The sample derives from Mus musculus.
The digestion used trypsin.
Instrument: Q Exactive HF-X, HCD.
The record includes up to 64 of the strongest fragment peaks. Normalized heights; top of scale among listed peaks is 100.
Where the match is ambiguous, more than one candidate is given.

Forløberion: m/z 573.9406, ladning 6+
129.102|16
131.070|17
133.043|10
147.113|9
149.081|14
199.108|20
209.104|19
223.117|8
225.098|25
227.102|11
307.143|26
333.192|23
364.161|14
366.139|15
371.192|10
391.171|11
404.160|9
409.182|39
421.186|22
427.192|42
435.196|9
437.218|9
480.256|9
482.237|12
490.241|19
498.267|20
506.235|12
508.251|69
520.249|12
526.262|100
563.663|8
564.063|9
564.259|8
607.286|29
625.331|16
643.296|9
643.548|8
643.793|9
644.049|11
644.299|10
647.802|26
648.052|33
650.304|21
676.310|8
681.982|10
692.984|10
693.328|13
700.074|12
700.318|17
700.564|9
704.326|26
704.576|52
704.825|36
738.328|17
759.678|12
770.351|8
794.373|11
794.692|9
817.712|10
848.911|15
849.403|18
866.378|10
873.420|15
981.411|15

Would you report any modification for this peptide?
Yes, report carbamidomethylation on C30.

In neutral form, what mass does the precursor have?
A neutral mass of 3437.600 Da follows from (m/z − 1.00728) × 6.

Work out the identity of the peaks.
y1 +K 147.11
y2 +C(cam) 307.14
y3 +N 421.19
y4 +V 520.25
y5 +S 607.29
y6 +M 738.33
y7 +Q 866.38
y8 +D 981.41
y18^3+ 681.98
y20^3+ +HQ 770.35
y22^3+ +AA 817.71
b2 +HS 225.10
b4 +TT 427.19
b5 +V 526.26
b6 +V 625.33
y1-H2O 129.10
y3-NH3 404.16
b4-H2O 409.18
b5-H2O 508.25
a5 498.27
internal PE-CO 199.11
internal HA 209.10
internal PE 227.10
internal PEH 364.16
internal PEHA 435.20
internal PEHAA 506.24
internal PEHAAH 643.30
Imm-C(cam) 133.04

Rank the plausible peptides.
HSTTVVPEHAAHQGATRPSLENHDQMSVNC(cam)K
Probability correct: 99%

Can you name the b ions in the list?
b2, b4, b5 and b6.

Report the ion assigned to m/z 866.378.
At m/z 866.378 the ion is y7, which denotes the last 7 residues (QMSVNCK), charge 1+.

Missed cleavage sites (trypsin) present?
It has none.

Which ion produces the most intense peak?
m/z 526.262 is labelled b5, which refers to the first 5 residues (HSTTV), charge 1+.